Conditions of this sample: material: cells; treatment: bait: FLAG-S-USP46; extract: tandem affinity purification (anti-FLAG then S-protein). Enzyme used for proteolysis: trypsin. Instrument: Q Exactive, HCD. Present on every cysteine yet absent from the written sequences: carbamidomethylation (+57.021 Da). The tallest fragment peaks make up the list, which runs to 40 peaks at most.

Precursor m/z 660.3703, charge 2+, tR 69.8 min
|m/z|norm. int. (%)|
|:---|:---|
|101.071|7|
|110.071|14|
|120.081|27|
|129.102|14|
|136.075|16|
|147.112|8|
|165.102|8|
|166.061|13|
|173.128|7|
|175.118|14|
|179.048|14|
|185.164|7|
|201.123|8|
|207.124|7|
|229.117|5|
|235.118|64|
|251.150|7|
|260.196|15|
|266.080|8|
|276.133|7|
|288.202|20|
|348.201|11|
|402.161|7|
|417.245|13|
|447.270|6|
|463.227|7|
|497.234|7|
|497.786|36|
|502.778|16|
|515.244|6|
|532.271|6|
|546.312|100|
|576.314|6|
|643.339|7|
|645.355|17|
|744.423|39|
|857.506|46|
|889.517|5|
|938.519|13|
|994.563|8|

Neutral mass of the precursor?
The calculation (m/z − 1.00728) × 2 returns 1318.726 Da.

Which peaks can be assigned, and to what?
y1 +R (175.118); y2 +L (288.202); y3 +Q(deam) (417.245); y4 +D (532.271); y5 +L (645.355); y6 +V (744.423); y7 +L (857.506); y8 +H (994.563); y8^2 (497.786); y9^2 +P (546.312); b2 +LD (229.117); b4 +PH (463.227); b5 +L (576.314); y4-NH3 (515.244); a2 (201.123); int PH-CO (207.124); int PH (235.118); int HL (251.150); int PHL (348.201); int PHLV (447.270); immonium H (110.071)

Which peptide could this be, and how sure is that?
LDPHLVLDQ(deam)LR
Match confidence: very high

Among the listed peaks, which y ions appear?
y1, y2, y3, y4, y5, y6, y7, y8 and y9.

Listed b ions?
b2, b4 and b5.

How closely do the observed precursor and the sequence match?
Calculated m/z 660.3695 implies an error of +1.2 ppm.